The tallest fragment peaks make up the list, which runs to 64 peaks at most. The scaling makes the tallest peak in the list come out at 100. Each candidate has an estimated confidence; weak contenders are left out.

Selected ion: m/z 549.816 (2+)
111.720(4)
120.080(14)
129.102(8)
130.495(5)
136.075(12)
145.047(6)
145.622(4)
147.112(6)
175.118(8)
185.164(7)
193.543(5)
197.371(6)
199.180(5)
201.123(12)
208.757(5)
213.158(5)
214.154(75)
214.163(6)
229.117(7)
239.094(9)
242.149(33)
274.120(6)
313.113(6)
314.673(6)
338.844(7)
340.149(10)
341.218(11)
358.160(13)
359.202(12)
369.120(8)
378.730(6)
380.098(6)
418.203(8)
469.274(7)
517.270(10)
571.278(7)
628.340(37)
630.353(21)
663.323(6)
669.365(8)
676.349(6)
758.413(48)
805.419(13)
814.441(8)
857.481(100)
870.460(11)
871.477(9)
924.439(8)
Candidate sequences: {"(+57.02)-AIVQLVNER": "medium"}
Ions assigned:
y1+: 175.118
IV-CO internal: 185.164
IV internal: 213.158
a2+: 214.154
b2+: 242.149
b3+: 341.218
y3+: 418.203
b4+: 469.274
y4+: 517.270
y5+: 630.353
y6+: 758.413
y7+: 857.481

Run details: The sample material stems from Homo sapiens. Exploratory study of the proteome of neuromelanin granules and the surrounding substantia nigra tissue, isolated by laser microdissection from post-mortem brains of dementia with Lewy bodies cases and healthy controls. Global label-free data-dependent proteomics was validated by targeted parallel reaction monitoring. The digest was prepared with trypsin. Fragmentation: HCD; instrument: Orbitrap Fusion Lumos.